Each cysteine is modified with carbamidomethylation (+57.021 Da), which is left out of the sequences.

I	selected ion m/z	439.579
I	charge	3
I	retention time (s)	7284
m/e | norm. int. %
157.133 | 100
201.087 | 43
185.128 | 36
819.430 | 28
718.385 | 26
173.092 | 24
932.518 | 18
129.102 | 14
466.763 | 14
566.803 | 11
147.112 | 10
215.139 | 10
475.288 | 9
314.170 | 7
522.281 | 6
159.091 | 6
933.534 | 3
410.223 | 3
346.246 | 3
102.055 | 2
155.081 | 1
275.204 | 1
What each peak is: 147.112 (y1 +K) | 275.204 (y2 +K) | 346.246 (y3 +A) | 475.288 (y4 +E) | 718.385 (y6 +GW) | 819.430 (y7 +T) | 410.223 (y7(2+)) | 932.518 (y8 +L) | 466.763 (y8(2+)) | 566.803 (y10(2+) +AE) | 185.128 (b2 +AL) | 129.102 (y1-H2O) | 522.281 (y9-H2O(2+)) | 157.133 (a2) | 173.092 (AE-CO internal) | 201.087 (AE internal) | 215.139 (LT internal) | 314.170 (LAE internal) | 102.055 (imm(E)) | 159.091 (imm(W))
Candidate: ALAELTGWEAKK
Confidence in the match: 0.99
Mods: none | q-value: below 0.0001

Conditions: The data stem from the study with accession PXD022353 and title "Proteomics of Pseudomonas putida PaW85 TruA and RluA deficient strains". The sample under study is from Pseudomonas putida KT2440. Experimental condition: strain: PaW85 (KT2440 isogenic); material: whole cells; genotype: truA deletion; medium: M9 glucose + casamino acids; time: mid-log phase. Digested with trypsin. Instrument = LTQ Orbitrap XL.